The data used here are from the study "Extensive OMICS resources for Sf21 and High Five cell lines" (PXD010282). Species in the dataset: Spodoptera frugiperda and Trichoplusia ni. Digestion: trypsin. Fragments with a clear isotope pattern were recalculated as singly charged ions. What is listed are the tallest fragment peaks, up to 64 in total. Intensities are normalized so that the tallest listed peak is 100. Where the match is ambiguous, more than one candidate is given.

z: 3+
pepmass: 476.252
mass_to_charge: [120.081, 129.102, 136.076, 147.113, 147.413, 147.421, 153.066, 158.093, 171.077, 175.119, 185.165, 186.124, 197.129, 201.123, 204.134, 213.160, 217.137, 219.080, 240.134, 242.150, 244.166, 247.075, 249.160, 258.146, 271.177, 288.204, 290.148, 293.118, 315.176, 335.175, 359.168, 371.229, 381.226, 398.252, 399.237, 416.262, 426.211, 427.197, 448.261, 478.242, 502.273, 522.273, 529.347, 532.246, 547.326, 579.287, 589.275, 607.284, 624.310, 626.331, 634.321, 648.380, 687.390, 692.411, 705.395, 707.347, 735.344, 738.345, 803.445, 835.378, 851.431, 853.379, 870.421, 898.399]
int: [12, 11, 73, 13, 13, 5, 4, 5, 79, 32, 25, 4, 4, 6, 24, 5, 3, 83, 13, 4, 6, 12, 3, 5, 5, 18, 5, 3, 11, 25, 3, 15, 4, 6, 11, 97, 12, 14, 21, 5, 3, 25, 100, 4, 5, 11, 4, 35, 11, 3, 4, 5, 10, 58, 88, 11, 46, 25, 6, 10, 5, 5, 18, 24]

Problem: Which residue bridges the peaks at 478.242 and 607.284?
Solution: A difference of 129.042 is observed; it matches glutamate (E), residue mass 129.043.

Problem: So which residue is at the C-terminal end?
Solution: The residue is arginine (R).

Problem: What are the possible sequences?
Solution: GTRYEQYLQIR (confidence 99%)

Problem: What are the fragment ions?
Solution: 175.12: y(1) +R, 288.20: y(2) +I, 416.26: y(3) +Q, 529.35: y(4) +L, 692.41: y(5) +Y, 315.18: b(3) +GTR, 158.09: b(3) 2+, 478.24: b(4) +Y, 607.28: b(5) +E, 735.34: b(6) +Q, 898.40: b(7) +Y, 271.18: y(2)-NH3, 398.25: y(3)-H2O, 399.24: y(3)-NH3, 803.45: y(6)-NH3, 626.33: y(9)-NH3 2+, 589.28: b(5)-H2O, 359.17: b(6)-H2O 2+, 579.29: a(5), 707.35: a(6), 242.15: internal LQ, 136.08: imm(Y)

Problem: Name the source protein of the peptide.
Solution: Inositol-3-phosphate synthase (LOC113499177, A0A7E5W4A1, Trichoplusia ni), residues 198 to 208.

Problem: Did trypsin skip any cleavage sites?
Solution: 1 in total, after R3.